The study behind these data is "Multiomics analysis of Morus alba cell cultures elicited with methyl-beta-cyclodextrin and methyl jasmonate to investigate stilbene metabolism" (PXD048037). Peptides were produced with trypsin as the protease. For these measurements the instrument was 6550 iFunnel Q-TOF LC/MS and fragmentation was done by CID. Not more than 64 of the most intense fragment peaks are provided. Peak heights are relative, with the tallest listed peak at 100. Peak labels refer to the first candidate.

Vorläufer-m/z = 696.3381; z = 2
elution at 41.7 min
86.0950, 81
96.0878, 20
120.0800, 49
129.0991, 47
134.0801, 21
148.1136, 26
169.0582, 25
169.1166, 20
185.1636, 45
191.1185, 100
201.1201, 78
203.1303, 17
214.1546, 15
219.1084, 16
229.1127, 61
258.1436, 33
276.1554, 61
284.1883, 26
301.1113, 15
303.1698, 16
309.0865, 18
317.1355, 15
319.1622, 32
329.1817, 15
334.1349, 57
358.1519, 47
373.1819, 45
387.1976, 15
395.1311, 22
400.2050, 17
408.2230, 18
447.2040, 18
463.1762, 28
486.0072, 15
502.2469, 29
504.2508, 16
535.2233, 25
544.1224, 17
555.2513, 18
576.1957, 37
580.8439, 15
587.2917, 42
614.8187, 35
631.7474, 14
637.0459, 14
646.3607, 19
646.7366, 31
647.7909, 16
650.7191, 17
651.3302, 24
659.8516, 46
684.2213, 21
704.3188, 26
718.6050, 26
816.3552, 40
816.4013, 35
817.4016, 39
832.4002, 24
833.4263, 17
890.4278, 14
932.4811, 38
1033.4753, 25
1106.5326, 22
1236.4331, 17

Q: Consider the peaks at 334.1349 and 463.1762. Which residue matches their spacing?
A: That is a gap of 129.0413, so it matches glutamate (E) (residue mass 129.0426).

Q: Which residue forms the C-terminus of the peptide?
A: Lysine, written K.

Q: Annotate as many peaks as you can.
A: y2 +EK at 276.1554, y4 +PE at 502.2469, y7 +DKA at 816.4013, y10++ +DEI at 587.2917, b2 +AF at 219.1084, b3 +D at 334.1349, b4 +E at 463.1762, b8 at 890.4278, y2-H2O at 258.1436, a2 at 191.1185, imm. L/I at 86.0950, imm. F at 120.0800

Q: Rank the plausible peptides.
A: AFDEIDKAPEEK
ID confidence: secure, 99%

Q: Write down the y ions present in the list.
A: y2, y4, y7 and y10.

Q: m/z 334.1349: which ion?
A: Peak at m/z 334.1349, assigned b3: the first 3 residues (AFD), charge 1+.

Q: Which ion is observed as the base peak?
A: The ion at m/z 191.1185 is a2, corresponding to the first 2 residues (AF), charge 1+, minus CO.